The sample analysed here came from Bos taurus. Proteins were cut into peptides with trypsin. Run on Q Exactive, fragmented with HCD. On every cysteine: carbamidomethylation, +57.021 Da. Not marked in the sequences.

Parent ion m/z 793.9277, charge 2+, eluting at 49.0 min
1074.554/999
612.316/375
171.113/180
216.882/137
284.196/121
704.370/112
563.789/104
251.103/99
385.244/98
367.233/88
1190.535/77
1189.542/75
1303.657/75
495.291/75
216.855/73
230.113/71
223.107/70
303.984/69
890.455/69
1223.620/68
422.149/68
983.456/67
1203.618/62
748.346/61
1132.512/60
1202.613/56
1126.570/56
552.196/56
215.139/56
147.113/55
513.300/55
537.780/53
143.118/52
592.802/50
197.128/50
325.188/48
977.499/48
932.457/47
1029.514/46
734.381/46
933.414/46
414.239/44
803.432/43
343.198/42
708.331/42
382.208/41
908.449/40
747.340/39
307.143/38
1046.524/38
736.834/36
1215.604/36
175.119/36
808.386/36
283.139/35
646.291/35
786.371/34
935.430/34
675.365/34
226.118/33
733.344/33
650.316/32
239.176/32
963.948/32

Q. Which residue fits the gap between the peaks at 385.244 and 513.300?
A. A residue mass of 128.059, that of glutamine (Q), matches the observed gap of 128.056.

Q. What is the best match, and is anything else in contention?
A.
- AVLTQPSSVSGSLGQR (99%)

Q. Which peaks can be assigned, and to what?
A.
175.119 → y1
704.370 → y7
803.432 → y8
977.499 → y10
1074.554 → y11
537.780 → y11++
1202.613 → y12
1303.657 → y13
171.113 → b2
284.196 → b3
385.244 → b4
513.300 → b5
592.802 → y12-H2O++
367.233 → b4-H2O
495.291 → b5-H2O
143.118 → a2
197.128 → int. LT-H2O
215.139 → int. LT
226.118 → int. QP
230.113 → int. TQ
325.188 → int. LTQ-H2O
343.198 → int. LTQ
1203.618 → y12 isotope

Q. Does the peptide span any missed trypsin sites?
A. Count: 0.

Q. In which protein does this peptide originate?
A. IGLL1 protein (IGLL1, A4IFI0), residues 21 to 36; it is shared, with other genes numbering 63.

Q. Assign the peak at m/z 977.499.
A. m/z 977.499 is labelled y10, which refers to the last 10 residues (SSVSGSLGQR), charge 1+.